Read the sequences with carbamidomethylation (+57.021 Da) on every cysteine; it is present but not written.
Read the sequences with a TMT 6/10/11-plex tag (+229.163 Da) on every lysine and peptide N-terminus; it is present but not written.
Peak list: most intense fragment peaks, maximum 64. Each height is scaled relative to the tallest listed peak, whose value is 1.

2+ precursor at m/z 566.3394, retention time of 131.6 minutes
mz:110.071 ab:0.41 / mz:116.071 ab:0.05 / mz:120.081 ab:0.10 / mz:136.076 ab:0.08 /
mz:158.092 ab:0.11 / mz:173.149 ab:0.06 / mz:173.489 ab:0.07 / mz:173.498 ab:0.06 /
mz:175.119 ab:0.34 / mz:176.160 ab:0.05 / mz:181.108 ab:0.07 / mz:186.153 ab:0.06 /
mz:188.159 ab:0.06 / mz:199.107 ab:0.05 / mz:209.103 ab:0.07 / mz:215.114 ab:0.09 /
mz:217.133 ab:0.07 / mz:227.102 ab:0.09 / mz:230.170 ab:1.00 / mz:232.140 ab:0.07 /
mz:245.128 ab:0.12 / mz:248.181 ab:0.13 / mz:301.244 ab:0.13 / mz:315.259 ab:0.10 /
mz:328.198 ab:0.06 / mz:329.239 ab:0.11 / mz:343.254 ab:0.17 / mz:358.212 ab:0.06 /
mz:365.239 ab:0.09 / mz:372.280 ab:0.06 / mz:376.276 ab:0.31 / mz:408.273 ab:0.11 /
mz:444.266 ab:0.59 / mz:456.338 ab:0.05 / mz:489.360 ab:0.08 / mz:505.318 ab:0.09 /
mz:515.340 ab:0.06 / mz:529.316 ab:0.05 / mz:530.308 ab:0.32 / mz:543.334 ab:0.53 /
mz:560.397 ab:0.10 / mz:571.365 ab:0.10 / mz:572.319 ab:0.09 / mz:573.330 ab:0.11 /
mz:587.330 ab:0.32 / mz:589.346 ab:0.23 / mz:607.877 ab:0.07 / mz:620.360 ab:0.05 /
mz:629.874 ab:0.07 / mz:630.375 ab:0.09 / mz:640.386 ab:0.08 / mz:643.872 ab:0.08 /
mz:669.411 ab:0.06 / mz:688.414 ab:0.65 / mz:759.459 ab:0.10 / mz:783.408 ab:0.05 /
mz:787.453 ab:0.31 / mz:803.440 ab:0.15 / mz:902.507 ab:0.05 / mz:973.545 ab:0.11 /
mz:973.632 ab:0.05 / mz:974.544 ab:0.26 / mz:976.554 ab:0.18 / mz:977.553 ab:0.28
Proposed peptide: VDVPFIGR [99%]
Mods: only the fixed ones | Theoretical neutral mass: 1130.6651 Da | Error: -0.7 ppm | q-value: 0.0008 | Precursor neutral mass: 1130.664 Da
Fragment ions: y1 (175.119); y2 (232.140); y5 (589.346); y6 (688.414); y7 (803.440); b1 (329.239); b2 (444.266); b3 (543.334); b4 (640.386); b5 (787.453); y1-NH3 (158.092); y2-NH3 (215.114); y3-NH3 (328.198); y5-NH3 (572.319); a1 (301.244); a3 (515.340); a5 (759.459); internal PFI (358.212); imm F (120.081); cleaved tag (230.170)

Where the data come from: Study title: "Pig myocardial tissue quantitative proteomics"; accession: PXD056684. In terms of species, the sample is from Sus scrofa domesticus. The sample: strain: Large White; material: myocardial tissue. The protein sample was treated with trypsin for digestion. Instrument used: Orbitrap Fusion. Fragmentation used: HCD.